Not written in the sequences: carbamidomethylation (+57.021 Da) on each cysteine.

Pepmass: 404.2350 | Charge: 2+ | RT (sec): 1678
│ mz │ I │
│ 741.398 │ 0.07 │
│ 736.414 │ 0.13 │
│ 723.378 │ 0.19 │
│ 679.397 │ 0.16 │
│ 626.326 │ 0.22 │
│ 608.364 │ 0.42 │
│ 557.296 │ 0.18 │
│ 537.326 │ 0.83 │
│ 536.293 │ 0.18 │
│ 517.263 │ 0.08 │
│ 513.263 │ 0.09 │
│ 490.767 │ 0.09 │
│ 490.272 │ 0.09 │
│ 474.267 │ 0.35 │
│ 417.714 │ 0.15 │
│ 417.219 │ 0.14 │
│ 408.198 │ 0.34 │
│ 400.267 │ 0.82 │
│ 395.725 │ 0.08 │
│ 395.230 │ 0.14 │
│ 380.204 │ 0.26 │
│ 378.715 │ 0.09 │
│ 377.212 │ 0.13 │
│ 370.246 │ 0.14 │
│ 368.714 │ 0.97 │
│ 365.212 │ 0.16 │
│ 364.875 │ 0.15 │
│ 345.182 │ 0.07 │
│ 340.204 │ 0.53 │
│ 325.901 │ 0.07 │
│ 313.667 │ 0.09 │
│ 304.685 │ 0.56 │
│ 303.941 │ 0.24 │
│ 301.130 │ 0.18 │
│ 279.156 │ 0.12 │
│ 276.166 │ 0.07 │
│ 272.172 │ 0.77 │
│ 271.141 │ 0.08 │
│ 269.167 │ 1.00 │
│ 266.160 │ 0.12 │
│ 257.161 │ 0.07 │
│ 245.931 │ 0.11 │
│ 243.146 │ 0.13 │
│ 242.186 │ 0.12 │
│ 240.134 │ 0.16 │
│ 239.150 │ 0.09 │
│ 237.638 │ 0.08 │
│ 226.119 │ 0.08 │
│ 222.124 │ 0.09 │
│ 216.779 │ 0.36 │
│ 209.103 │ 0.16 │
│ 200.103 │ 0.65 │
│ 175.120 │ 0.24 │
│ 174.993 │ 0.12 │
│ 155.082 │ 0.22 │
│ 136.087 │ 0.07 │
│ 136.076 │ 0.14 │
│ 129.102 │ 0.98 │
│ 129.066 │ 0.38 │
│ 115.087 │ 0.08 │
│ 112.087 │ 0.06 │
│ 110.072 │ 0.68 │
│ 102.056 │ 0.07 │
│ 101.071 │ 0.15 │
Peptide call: AAQHKPR
ID confidence: 50%
Lower-ranked matches: GAPPGRPR (10%)
Observed mass: 806.455 Da
Peak annotations (best match):
101.071,immonium Q
110.072,immonium H
112.087,immonium R-NH3
115.087,a2
175.120,y1
200.103,AQ internal
243.146,a3
266.160,HK internal
269.167,y4++
271.141,b3
272.172,y2
368.714,y6++
380.204,a4
395.230,p-H2O++
395.725,p-NH3++
400.267,y3
408.198,b4
536.293,b5
537.326,y4
736.414,y6

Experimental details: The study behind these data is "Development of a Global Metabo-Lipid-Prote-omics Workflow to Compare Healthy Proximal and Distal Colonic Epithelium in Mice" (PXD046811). This sample is of Mus musculus origin. The sample: genotype: wild type; health: healthy. The proteins had been digested by trypsin. For these measurements the instrument was Q Exactive HF-X and fragmentation was done by HCD.